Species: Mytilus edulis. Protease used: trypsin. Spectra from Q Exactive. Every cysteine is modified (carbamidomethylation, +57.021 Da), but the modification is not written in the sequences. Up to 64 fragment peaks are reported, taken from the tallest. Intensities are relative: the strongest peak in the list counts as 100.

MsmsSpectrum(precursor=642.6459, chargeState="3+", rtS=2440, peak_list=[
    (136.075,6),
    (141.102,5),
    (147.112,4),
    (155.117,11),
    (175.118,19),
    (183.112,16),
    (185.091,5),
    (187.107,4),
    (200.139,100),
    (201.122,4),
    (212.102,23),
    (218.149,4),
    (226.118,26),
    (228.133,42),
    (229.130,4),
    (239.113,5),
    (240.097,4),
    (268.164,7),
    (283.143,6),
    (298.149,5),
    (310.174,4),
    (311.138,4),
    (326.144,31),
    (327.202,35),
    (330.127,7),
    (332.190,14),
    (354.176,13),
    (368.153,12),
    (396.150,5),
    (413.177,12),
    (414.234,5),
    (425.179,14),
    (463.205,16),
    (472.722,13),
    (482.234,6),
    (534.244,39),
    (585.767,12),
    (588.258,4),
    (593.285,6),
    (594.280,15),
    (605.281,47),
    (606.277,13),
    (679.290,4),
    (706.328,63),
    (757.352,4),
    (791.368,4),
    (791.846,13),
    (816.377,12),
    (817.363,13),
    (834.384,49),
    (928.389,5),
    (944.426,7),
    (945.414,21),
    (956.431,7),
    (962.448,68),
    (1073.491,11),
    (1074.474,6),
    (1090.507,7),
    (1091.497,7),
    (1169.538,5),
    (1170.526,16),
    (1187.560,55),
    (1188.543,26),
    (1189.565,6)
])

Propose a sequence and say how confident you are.
NLVSPNNPQQQTAACQR
Est. probability: 99%

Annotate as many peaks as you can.
a2	200.14
y8	962.45
y6	706.33
y10	1187.56
y7	834.38
y5	605.28
b2	228.13
y4	534.24
b3	327.20
internal PNN	326.14
internal PQ	226.12
internal PN	212.10
y8-NH3	945.41
y1	175.12
y3	463.21
y10-NH3	1170.53
y10²⁺	594.28
y14-NH3²⁺	791.85
internal PQQ	354.18
y8-H2O²⁺	472.72
y7-NH3	817.36
y7-H2O	816.38
internal SPNN	413.18
y10-NH3²⁺	585.77
y9	1090.51
y8-H2O	944.43
internal PQQQ	482.23
y10-H2O	1169.54
b4	414.23
internal SP	185.09
y5-NH3	588.26
internal VS	187.11
y14-H2O²⁺	791.37
b3-NH3	310.17

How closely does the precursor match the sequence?
Using the theoretical m/z of 642.6464, one obtains an error of -0.8 ppm.

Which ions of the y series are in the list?
y1, y3, y4, y5, y6, y7, y8, y9 and y10.